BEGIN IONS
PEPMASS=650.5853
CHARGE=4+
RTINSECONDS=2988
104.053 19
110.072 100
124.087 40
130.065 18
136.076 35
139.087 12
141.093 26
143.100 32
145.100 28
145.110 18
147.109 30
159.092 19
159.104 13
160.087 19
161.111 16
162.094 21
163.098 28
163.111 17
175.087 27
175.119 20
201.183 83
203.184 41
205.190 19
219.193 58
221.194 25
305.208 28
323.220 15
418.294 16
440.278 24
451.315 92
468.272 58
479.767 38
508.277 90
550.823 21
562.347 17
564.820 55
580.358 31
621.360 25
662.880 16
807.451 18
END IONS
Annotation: no assignments
Plausible peptides: none found
Measured neutral mass: 2598.312 Da

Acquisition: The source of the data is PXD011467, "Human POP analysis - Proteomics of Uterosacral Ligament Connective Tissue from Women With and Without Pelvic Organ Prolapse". Taxon: Homo sapiens. Experimental condition: material: uterosacral ligament connective tissue. Digestion enzyme: trypsin. Spectrometer: Q Exactive.